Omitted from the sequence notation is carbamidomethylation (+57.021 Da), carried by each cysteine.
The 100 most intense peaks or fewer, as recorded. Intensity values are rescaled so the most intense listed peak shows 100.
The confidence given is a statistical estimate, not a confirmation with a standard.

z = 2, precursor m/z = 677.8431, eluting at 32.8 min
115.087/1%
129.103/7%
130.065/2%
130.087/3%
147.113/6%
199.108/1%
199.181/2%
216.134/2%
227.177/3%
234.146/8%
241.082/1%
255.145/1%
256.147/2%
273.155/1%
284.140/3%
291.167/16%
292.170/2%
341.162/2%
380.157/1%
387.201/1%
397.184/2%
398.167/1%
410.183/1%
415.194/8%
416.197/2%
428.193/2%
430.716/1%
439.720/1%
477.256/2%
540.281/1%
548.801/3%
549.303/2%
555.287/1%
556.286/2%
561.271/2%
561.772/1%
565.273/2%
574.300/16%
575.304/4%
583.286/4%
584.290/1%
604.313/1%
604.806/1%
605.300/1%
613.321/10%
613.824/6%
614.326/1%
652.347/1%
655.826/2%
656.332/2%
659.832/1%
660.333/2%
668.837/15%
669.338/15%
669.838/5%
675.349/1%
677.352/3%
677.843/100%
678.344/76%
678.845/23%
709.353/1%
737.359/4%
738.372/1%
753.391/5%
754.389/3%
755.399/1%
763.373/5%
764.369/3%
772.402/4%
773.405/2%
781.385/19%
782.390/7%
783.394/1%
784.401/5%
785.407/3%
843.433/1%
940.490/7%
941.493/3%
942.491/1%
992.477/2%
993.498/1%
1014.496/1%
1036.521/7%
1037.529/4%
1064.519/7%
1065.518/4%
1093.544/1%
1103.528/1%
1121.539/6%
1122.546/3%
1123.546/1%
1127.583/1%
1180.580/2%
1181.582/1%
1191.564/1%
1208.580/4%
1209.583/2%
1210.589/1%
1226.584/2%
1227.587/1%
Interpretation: EERPAPTPWGSK
ID confidence: 0.99
Alternative assignments: none in contention
Modified residues: none
Elemental formula: C60H91N17O19
Theoretical neutral mass: 1353.6677 Da
Precursor error: +2.9 ppm
Bonds covered: 11 of 11
Protein match: Actin-related protein 2/3 complex subunit 1B (ARPC1B, O15143)
Observed mass: 1353.672 Da
Ions assigned:
mz,ion
129.103,y1-H2O
130.087,y1-NH3
147.113,y1
199.108,internal PT
216.134,y2-H2O
234.146,y2
241.082,b2-H2O
256.147,internal PW-CO
273.155,y3-H2O
284.140,internal PW
291.167,y3
292.170,y3 M+1
341.162,internal PWG
387.201,a3
397.184,b3-H2O
398.167,b3-NH3
415.194,b3
416.197,b3 M+1
428.193,internal PWGS
430.716,b8-H2O 2+
439.720,b8 2+
540.281,y10-NH3 2+
548.801,y10 2+
549.303,y10 2+ M+1
555.287,a5
556.286,y5-H2O
561.271,b10 2+
561.772,b10 2+ M+1
565.273,b5-H2O
574.300,y5
575.304,y5 M+1
583.286,b5
584.290,b5 M+1
604.313,y11-H2O 2+
604.806,y11-NH3 2+
613.321,y11 2+
613.824,y11 2+ M+1
614.326,y11 2+ M+2
668.837,p-H2O 2+
669.338,p-H2O 2+ M+1
669.838,p-H2O 2+ M+2
675.349,y6
677.843,p 2+
678.344,p 2+ M+1
678.845,p 2+ M+2
753.391,a7
754.389,a7 M+1
755.399,a7 M+2
763.373,b7-H2O
772.402,y7
773.405,y7 M+1
781.385,b7
782.390,b7 M+1
783.394,b7 M+2
843.433,y8
940.490,y9
941.493,y9 M+1
942.491,y9 M+2
1036.521,a9
1037.529,a9 M+1
1064.519,b9
1065.518,b9 M+1
1093.544,a10
1103.528,b10-H2O
1121.539,b10
1122.546,b10 M+1
1123.546,b10 M+2
1180.580,a11
1181.582,a11 M+1
1208.580,b11
1209.583,b11 M+1
1210.589,b11 M+2

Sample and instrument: Sample from Homo sapiens. The peptide ions were fragmented by HCD.